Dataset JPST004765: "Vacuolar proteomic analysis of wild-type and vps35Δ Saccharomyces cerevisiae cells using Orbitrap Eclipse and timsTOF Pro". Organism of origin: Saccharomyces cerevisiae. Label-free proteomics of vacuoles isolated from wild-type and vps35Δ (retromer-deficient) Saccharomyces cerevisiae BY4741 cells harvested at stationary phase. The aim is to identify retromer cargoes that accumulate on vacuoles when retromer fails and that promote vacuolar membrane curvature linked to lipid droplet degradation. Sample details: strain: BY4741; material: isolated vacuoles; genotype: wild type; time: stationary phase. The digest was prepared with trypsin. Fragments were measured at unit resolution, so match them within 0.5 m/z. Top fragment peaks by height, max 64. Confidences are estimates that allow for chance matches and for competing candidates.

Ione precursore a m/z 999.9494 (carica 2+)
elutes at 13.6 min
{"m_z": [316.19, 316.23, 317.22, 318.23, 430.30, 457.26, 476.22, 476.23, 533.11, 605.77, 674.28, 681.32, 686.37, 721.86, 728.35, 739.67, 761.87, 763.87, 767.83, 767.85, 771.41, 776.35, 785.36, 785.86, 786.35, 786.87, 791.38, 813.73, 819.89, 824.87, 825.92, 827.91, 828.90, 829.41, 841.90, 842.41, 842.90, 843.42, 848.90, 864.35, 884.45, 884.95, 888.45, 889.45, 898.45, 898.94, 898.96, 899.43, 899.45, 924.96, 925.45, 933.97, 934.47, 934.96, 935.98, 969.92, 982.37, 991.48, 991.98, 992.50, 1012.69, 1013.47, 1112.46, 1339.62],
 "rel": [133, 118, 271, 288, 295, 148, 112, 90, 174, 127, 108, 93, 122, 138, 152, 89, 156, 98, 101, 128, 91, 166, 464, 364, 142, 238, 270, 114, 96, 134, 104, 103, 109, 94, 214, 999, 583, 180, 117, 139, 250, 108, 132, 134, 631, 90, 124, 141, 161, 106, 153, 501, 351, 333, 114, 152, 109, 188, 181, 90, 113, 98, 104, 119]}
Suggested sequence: TLTDEHEADVNNDDIIAN
ID confidence: 0.99
Modifications: none; Molecular formula: C81H127N23O36; Calculated mass: 1997.8814 Da; Mass error: +1.4 ppm; Intensity explained: 25%; Cleavages seen: 7 of 17; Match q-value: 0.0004; Source protein: Protein ERP2 (ERP2, P39704); Residues: 126-143; Precursor neutral mass: 1997.884 Da; Specificity: one end was not made by the enzyme; Order not shown by the fragments: T1-T3, D4-V10
What each peak is: 317.22 -> y3 | 430.30 -> y4 | 888.45 -> y8 | 842.41 -> y15²⁺ | 316.19 -> b3 | 1339.62 -> b12 | 898.45 -> b16²⁺ | 933.97 -> b17²⁺